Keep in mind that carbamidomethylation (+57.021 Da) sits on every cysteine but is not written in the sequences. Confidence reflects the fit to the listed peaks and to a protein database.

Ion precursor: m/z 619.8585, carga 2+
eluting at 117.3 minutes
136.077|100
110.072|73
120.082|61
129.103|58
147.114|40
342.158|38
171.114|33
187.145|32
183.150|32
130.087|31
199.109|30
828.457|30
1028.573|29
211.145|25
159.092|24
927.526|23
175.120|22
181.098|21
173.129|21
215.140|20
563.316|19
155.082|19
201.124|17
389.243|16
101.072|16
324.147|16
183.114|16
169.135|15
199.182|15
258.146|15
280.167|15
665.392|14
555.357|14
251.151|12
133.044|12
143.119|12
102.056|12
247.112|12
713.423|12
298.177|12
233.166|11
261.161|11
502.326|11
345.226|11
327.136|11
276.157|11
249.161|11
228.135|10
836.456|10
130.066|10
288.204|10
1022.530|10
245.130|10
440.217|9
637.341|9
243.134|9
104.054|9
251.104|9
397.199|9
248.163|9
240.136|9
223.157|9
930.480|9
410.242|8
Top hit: IPTVYYLLEK
Certainty: very strong
Modified residues: none; Formula: C61H95N11O16; Monoisotopic mass: 1237.6958 Da; Error: +5.3 ppm; Intensity explained: 39%; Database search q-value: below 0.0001; From protein: General negative regulator of transcription subunit 1 (CDC39, A0A1D8PQD2); Residues: 405-414; Taxon: Candida albicans; Neutral mass: 1237.702 Da
Assigned peaks:
147.114: y1
276.157: y2
389.243: y3
502.326: y4
665.392: y5
828.457: y6
927.526: y7
1028.573: y8
563.316: y9²⁺
211.145: b2
129.103: y1-H2O
130.087: y1-NH3
258.146: y2-H2O
183.150: a2
280.167: PTV-H2O internal
298.177: PTV internal
102.056: E immonium
136.077: Y immonium

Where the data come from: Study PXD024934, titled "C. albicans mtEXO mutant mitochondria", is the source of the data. Species sampled: Candida albicans. Experimental condition: material: isolated mitochondria; extract: FASP trypsin digest. Proteins were proteolysed with trypsin. MS/MS on LTQ Orbitrap Elite, fragmentation by HCD.